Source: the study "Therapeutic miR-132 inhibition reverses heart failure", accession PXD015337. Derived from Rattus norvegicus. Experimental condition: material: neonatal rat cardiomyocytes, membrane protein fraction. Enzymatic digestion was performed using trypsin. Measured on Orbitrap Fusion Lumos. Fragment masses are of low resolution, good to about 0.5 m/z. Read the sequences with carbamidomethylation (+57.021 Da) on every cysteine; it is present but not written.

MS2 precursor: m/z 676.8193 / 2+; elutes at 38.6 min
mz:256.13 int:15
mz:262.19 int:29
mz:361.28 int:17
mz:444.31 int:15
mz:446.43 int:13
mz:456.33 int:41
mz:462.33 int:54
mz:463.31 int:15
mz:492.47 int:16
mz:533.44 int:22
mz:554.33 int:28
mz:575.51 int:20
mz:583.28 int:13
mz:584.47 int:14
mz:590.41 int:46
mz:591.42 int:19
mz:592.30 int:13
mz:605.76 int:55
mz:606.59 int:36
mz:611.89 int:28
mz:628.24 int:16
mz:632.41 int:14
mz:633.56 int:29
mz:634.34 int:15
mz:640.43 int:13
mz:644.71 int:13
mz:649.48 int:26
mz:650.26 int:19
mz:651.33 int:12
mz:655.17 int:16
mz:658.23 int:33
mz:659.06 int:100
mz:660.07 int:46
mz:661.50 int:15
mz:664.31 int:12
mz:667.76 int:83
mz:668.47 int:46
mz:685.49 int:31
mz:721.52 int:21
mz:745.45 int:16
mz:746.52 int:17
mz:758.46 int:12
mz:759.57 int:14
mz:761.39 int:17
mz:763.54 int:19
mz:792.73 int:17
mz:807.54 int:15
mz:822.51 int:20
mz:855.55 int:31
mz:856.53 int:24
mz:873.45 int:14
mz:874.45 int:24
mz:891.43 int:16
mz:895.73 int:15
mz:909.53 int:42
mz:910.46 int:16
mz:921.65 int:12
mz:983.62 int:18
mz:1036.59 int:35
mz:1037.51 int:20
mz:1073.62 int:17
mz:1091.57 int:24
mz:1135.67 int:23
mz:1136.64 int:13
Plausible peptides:
1. GCVDNMTLTVSR, probability 99%
PTMs: only the fixed ones
Share of listed intensity explained: 30%
Backbone bonds with an ion: 8 of 11
From protein: PDZ and LIM domain protein 1 (Pdlim1, P52944)
Location: 72-83
Annotation: 667.76 = precursor-H2O 2+; 462.33 = y4; 1036.59 = y9; 262.19 = y2; 1091.57 = b10; 874.45 = b8-NH3; 1135.67 = y10; 1037.51 = y9 M+1; 575.51 = y5; 761.39 = b7-NH3; 361.28 = y3; 1073.62 = b10-H2O; 891.43 = b8; 807.54 = y7; 463.31 = y4 M+1; 444.31 = y4-H2O; 873.45 = b8-H2O; 1136.64 = y10 M+1; 921.65 = y8